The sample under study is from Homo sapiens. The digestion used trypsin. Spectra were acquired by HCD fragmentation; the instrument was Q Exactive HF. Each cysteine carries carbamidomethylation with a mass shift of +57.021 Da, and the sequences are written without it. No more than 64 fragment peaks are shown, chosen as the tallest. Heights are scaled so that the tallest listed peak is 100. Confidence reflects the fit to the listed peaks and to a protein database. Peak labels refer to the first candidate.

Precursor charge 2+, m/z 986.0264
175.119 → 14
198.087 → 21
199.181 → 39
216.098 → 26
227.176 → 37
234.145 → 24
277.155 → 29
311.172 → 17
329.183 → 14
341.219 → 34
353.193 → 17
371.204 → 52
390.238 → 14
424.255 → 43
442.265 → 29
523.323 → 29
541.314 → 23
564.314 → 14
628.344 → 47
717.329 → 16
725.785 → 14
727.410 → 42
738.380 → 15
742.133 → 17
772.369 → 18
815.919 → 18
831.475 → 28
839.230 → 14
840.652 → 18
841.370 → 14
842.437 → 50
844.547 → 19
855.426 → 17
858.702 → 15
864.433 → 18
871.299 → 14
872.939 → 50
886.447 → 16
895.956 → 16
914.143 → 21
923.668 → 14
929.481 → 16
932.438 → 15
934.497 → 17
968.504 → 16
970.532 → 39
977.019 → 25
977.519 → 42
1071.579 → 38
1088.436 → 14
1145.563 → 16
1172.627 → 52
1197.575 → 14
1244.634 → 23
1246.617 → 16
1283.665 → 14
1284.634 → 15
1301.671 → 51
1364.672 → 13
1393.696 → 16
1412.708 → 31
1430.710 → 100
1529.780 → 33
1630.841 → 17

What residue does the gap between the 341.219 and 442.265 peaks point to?
The difference is 101.046, which corresponds to threonine (T), residue mass 101.048.

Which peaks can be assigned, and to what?
mz,ion
234.145,y2+ +SK
371.204,y3+ +H
541.314,y5+ +GL
628.344,y6+ +S
727.410,y7+ +V
842.437,y8+ +D
970.532,y9+ +K
1071.579,y10+ +T
1172.627,y11+ +T
1301.671,y12+ +E
1529.780,y14+ +VE
1630.841,y15+ +T
815.919,y15++
872.939,y16++ +N
929.481,y17++ +L
227.176,b2+ +LL
341.219,b3+ +N
442.265,b4+ +T
1244.634,b11+
353.193,y3-H2O+
1283.665,y12-H2O+
1284.634,y12-NH3+
864.433,y16-NH3++
424.255,b4-H2O+
523.323,b5-H2O+
199.181,a2+
977.019,precursor-H2O++
977.519,precursor-NH3++
198.087,int. NT-H2O
216.098,int. NT
311.172,int. LNT-H2O
329.183,int. LNT

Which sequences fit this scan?
1. LLNTVEETTKDVSGLHSK (very strong)

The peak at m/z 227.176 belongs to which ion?
The m/z 227.176 peak is b2+, meaning the first 2 residues (LL), charge 1+.

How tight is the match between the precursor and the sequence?
The mass error is +3.2 ppm, as the calculated m/z is 986.0233.